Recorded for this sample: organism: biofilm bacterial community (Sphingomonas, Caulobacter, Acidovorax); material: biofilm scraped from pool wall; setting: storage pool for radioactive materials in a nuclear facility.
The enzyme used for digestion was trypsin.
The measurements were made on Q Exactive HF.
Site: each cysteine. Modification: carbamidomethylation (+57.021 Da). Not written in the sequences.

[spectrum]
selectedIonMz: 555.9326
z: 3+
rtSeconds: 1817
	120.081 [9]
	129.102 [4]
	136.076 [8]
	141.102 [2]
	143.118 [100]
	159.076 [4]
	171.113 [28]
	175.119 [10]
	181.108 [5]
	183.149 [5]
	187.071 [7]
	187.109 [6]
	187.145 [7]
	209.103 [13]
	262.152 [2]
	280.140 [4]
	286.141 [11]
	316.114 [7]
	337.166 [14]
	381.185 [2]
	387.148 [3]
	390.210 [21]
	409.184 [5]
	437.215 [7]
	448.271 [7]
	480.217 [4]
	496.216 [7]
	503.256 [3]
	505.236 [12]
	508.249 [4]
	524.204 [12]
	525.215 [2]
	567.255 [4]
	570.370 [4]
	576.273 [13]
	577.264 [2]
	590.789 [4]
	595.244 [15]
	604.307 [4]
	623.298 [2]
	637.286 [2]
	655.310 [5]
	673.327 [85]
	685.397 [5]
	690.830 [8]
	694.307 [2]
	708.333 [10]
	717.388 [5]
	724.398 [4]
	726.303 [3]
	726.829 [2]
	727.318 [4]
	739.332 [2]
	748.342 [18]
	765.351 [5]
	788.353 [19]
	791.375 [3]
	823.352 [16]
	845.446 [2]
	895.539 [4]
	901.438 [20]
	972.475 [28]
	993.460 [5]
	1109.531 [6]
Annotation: 175.119 is y1 +R, 262.152 is y2 +S, 390.210 is y3 +Q, 505.236 is y4 +D, 576.273 is y5 +A, 673.327 is y6 +P, 337.166 is y6(2+), 788.353 is y7 +D, 901.438 is y8 +I, 972.475 is y9 +A, 1109.531 is y10 +H, 590.789 is y11(2+) +A, 655.310 is y12(2+) +E, 690.830 is y13(2+) +A, 748.342 is y14(2+) +D, 171.113 is b2 +GL, 286.141 is b3 +D, 765.351 is b8, 993.460 is b10 +ID, 739.332 is y14-H2O(2+), 143.118 is a2, 159.076 is internal DA-CO, 181.108 is internal AH-CO, 187.071 is internal DA, 209.103 is internal AH, 280.140 is internal AHA, 316.114 is internal DAE, 387.148 is internal DAEA, 409.184 is internal AEAH, 437.215 is internal HAID
Match: GLDAEAHAIDPADQSR
Conf.: 0.99
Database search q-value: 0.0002; Precursor neutral mass: 1664.776 Da; Order not shown by the fragments: G1-L2